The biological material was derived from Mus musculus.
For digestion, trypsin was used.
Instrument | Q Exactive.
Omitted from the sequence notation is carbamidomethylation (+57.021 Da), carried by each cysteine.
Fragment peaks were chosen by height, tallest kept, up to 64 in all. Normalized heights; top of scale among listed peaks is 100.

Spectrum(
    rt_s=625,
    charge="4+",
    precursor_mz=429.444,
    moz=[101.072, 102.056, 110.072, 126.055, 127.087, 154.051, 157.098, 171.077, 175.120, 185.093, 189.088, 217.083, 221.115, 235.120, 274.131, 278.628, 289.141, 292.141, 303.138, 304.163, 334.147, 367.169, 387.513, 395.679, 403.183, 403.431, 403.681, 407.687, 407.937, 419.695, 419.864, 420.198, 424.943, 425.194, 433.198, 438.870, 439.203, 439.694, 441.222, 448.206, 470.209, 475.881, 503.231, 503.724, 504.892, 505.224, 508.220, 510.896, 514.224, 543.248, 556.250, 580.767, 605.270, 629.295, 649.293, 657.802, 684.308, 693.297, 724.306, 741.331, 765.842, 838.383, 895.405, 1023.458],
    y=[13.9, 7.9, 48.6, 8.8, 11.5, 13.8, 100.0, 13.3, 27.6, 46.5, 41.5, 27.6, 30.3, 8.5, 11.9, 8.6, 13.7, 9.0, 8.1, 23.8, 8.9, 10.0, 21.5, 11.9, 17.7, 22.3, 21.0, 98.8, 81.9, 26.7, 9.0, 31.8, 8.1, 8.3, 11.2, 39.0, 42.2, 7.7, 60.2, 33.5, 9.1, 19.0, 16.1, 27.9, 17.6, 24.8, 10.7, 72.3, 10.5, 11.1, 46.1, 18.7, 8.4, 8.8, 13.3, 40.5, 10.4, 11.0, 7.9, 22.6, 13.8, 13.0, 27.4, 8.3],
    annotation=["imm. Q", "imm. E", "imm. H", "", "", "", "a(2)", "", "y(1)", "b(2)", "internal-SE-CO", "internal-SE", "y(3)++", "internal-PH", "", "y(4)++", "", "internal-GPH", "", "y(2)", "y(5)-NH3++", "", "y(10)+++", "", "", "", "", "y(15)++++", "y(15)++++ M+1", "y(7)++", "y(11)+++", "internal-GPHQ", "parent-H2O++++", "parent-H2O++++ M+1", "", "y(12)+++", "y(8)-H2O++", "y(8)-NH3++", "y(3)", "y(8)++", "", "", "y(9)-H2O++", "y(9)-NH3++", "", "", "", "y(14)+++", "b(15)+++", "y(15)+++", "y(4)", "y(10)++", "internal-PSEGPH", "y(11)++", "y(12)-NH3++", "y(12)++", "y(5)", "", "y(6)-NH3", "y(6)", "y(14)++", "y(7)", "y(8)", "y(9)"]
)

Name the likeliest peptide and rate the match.
SPSEGPHQGPGQDHER [confident]